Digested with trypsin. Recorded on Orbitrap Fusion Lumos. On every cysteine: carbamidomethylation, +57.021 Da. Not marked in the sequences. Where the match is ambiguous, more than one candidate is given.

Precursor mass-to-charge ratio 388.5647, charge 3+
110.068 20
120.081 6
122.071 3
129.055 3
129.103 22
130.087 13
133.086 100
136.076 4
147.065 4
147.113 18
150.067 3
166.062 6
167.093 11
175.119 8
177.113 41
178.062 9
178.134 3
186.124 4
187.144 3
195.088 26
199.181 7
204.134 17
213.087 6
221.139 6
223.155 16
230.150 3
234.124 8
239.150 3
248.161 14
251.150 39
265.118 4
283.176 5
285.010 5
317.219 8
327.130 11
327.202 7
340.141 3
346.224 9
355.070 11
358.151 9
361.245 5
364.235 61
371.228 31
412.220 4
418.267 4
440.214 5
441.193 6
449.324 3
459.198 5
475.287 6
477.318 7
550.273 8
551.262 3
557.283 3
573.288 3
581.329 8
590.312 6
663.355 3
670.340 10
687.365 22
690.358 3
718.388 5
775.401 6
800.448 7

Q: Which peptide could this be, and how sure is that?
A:
1. LLHIPDNLTK | 0.95

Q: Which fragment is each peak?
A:
364.235 b3
129.103 y1-H2O
687.365 y6
110.068 immonium H
147.113 y1
248.161 y2
130.087 y1-NH3
327.130 PDN internal
670.340 y6-NH3
346.224 b3-H2O
477.318 b4
800.448 y7
199.181 a2
475.287 y4
590.312 y5
361.245 y3
440.214 IPDN internal
230.150 y2-H2O
449.324 a4
573.288 y5-NH3
Further peaks fit a co-eluting peptide: GHYTIGK, charge 2, m/z 388.21; its peaks: b2 195.088, y2 204.134, y3 317.219, b3 358.151, y4 418.267, b4 459.198, y5 581.329, y6 718.388